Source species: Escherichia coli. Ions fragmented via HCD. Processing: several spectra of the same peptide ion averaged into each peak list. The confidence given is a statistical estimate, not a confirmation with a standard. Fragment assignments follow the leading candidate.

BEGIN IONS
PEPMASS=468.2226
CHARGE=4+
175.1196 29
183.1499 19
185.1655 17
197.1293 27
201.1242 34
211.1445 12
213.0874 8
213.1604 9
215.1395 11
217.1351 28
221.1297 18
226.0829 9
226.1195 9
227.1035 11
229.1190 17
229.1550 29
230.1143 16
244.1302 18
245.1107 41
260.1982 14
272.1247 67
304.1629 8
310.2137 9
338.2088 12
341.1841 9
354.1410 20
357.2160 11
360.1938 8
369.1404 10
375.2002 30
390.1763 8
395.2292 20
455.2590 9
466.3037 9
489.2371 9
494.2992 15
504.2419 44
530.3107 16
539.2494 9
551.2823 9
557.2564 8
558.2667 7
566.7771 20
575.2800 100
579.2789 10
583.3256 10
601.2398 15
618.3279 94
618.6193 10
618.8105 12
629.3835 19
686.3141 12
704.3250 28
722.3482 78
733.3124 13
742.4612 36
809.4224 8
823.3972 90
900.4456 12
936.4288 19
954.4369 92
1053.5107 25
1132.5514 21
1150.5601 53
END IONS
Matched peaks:
m/z 175.1196: y1
m/z 304.1629: y2
m/z 375.2002: y3
m/z 504.2419: y4
m/z 575.2800: y5
m/z 722.3482: y6
m/z 823.3972: y7
m/z 272.1247: b3
m/z 557.2564: b6
m/z 704.3250: b7
m/z 900.4456: b9
m/z 539.2494: b6-H2O
m/z 686.3141: b7-H2O
m/z 244.1302: a3
Candidate: GVDLGDFPVM(ox)TFAEAER, 80%; else GVDLGDFP(ox)VMTFAEAER, 20%
The site of the modification is ambiguous.